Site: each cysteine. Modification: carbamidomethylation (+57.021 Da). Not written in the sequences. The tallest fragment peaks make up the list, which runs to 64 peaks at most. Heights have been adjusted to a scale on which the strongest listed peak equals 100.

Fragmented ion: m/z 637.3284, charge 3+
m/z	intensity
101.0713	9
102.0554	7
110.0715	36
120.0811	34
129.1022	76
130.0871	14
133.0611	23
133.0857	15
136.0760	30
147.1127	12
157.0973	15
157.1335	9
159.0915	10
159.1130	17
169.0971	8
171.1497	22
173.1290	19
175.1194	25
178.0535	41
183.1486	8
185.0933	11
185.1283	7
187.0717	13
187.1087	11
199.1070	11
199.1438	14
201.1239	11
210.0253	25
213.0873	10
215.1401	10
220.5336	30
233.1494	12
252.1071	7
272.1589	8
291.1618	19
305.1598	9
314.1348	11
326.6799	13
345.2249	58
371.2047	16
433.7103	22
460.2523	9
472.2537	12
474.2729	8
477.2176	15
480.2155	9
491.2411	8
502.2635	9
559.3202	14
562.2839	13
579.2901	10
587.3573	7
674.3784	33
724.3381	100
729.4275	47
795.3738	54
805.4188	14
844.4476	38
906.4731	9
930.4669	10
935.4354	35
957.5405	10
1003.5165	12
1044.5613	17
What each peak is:
724.3381,b6
345.2249,y3
795.3738,b7
729.4275,y7
844.4476,y8
110.0715,imm. H
935.4354,b9-H2O
120.0811,b2-NH3(2+)
175.1194,y1
433.7103,b8(2+)
173.1290,SL-CO internal
1044.5613,y10
371.2047,b3
559.3202,y5
187.0717,DA internal
472.2537,b4
201.1239,SL internal
957.5405,y9
460.2523,y4
305.1598,b5(2+)
272.1589,ASL internal
Assignment: RVDTHDAASLDGLVDGIR
ID confidence: near certain, 99%
Modifications: none
Formula: C79H132N26O29
Precursor mass error: -1.0 ppm
Cleavages seen: 13 of 17
Neutral mass: 1908.963 Da
Order taken from the database: R1-D3, G12-L13, G16-I17

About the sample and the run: The protease used was trypsin. Spectra from Orbitrap Fusion. The peak lists were processed by MaxQuant, which moves fragments of known charge to their 1+ m/z.